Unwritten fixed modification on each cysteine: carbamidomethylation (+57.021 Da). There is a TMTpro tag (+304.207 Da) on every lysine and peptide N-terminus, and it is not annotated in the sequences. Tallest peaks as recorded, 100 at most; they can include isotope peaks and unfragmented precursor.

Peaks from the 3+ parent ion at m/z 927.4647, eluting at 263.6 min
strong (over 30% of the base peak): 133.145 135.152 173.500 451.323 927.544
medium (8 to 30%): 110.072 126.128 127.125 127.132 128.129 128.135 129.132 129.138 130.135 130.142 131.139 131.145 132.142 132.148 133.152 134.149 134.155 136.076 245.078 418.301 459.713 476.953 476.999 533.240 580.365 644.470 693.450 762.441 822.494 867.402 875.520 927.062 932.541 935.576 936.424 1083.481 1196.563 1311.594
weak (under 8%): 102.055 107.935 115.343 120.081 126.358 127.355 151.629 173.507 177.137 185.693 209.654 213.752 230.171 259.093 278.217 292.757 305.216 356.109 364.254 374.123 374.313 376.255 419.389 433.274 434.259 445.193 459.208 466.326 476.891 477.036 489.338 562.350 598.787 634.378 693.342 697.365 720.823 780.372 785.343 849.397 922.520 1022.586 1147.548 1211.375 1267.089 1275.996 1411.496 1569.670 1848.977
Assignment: ASDDSSSELDEEYLIELEK
P(correct): 0.99
Other candidates: -
Mods: only the fixed ones
Monoisotopic mass: 2779.3784 Da
Mass error: -2.2 ppm
Bonds covered: 13 of 18
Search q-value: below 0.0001
Measured neutral mass: 2779.372 Da
Stretches of unproven order: S2-D4, S7-E8, Y13-L14
Fragment ions: 102.055 -> imm. E, 126.128 -> reporter ion, 127.125 -> reporter ion, 127.132 -> reporter ion, 128.129 -> reporter ion, 128.135 -> reporter ion, 129.132 -> reporter ion, 129.138 -> reporter ion, 130.135 -> reporter ion, 130.142 -> reporter ion, 131.139 -> reporter ion, 131.145 -> reporter ion, 132.142 -> reporter ion, 132.148 -> reporter ion, 133.145 -> reporter ion, 133.152 -> reporter ion, 134.149 -> reporter ion, 134.155 -> reporter ion, 135.152 -> reporter ion, 136.076 -> imm. Y, 305.216 -> intact tag, 356.109 -> int. DEE-18, 374.123 -> int. DEE, 376.255 -> b1, 445.193 -> int. SELD, 451.323 -> y1, 562.350 -> y2-18, 580.365 -> y2, 693.342 -> b4, 693.450 -> y3, 780.372 -> b5, 822.494 -> y4, 849.397 -> b6-18, 867.402 -> b6, 935.576 -> y5, 936.424 -> b7-18, 1083.481 -> b8, 1196.563 -> b9, 1311.594 -> b10, 1569.670 -> b12

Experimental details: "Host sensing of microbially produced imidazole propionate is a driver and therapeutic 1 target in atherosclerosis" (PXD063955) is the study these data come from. The sample material stems from Mus musculus. The enzyme used for digestion was trypsin. Recorded with HCD fragmentation (instrument: Orbitrap Fusion).